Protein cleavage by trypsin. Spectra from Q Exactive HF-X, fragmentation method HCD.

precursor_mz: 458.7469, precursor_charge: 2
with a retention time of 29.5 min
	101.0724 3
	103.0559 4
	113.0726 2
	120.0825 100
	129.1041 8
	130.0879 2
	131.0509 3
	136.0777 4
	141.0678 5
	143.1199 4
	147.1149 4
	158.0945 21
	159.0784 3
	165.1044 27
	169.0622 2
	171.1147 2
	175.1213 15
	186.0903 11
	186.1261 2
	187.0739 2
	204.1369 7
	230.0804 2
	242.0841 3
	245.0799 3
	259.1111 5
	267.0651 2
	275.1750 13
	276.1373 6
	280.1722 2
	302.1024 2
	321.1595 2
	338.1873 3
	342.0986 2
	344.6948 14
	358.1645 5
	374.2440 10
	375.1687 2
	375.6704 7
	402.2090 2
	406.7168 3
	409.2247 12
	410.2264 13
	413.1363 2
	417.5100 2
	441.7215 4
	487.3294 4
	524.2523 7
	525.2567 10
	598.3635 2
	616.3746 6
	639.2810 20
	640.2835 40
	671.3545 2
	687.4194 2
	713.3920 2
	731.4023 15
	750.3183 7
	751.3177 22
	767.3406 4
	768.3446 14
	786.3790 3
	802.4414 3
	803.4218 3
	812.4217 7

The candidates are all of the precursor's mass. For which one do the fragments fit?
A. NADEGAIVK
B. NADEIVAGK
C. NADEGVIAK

Option B. Matches (b and y ions) = 6 for A, 9 for B and 6 for C.

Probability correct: 0.99
Peak annotations:
- 158.0945: a2
- 731.4023: y7
- 275.1750: y3
- 186.0903: b2
- 374.2440: y4
- 129.1041: y1-H2O
- 204.1369: y2
- 616.3746: y6
- 147.1149: y1
- 487.3294: y5
- 802.4414: y8
- 413.1363: b4-NH3
- 598.3635: y6-H2O
- 186.1261: y2-H2O
- 169.0622: b2-NH3
- 130.0879: y1-NH3
- 713.3920: y7-H2O
Probable second peptide in the scan: FQDDAYR (2+), giving y1 175.1213, b2 276.1373, y2 338.1873, y3 409.2247, y4 524.2523, y5 639.2810, y6 767.3406